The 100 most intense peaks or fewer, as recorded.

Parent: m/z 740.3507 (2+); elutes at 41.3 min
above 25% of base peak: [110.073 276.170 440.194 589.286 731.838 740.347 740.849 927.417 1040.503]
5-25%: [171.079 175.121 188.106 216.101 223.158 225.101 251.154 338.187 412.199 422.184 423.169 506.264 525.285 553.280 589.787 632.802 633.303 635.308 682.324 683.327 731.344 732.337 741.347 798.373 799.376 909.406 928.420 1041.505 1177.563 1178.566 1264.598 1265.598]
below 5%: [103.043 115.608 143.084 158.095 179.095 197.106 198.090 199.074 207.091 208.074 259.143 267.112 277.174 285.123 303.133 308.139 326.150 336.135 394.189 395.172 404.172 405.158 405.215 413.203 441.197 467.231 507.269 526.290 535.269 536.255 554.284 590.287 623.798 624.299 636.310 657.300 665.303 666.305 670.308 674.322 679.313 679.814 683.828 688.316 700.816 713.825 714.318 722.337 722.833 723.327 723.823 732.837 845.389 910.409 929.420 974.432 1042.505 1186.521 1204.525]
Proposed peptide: NTSHIEYETETR (99%)
Mods: none
Molecular formula: C61H94N18O25
Monoisotopic mass: 1478.6638 Da
Mass error: +15.6 ppm
Share of listed intensity explained: 94%
Bonds covered: 11 of 11
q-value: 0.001
Protein: Elongation factor Tu (tuf, A0A2R7ZTT3)
Location: 64-75
Neutral mass: 1478.687 Da
Peptide ends: one end was not made by the enzyme
Order not shown by the fragments: none
Peak labels: 740.347 p(2+); 927.417 y7; 740.849 p(2+)+i; 1040.503 y8; 589.286 y9(2+); 276.170 y2; 440.194 b4; 731.838 p-17(2+); 110.073 imm H; 798.373 y6; 632.802 y10(2+); 216.101 b2; 928.420 y7+i; 553.280 b5; 1041.505 y8+i; 225.101 int SH; 422.184 b4-18; 589.787 y9(2+)+i; 732.337 p-17(2+)+i; 1177.563 y9; 506.264 y4; 731.344 p-18(2+); 633.303 y10(2+)+i; 412.199 a4; 188.106 a2; 1264.598 y10; 635.308 y5; 683.327 y11(2+); 682.324 b6; 175.121 y1; 525.285 a5; 741.347 p(2+)+2i; 251.154 int HI; 423.169 b4-17; 799.376 y6+i; 338.187 int SHI; 223.158 int HI-28; 1178.566 y9+i; 1265.598 y10+i; 909.406 y7-18; 623.798 y10-18(2+); 197.106 int SH-28; 198.090 b2-18; 441.197 b4+i; 683.828 y11(2+)+i; 285.123 b3-18; 536.255 b5-17; 554.284 b5+i; 259.143 y2-17; 207.091 int SH-18; 467.231 int SHIE; 665.303 b6-17; 326.150 int TSH; 974.432 b8; 845.389 b7; 507.269 y4+i; 405.215 y3; 277.174 y2+i; 1204.525 b10; 666.305 b6-17+i; 535.269 b5-18; 624.299 y10-18(2+)+i; 308.139 int TSH-18; 636.310 y5+i; 590.287 y9(2+)+2i; 732.837 p-17(2+)+2i; 674.322 y11-18(2+); 199.074 b2-17; 158.095 y1-17; 929.420 y7+2i; 910.409 y7-18+i; 303.133 b3; 1042.505 y8+2i; 1186.521 b10-18; 413.203 a4+i; 526.290 a5+i

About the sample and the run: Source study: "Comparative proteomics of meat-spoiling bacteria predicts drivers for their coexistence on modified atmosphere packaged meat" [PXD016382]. Conditions of this sample: material: bacterial cells; medium: meat simulation medium; time: exponential growth phase. Peptides were produced with trypsin as the protease. Precursors were fragmented using HCD; instrument: Q Exactive HF-X.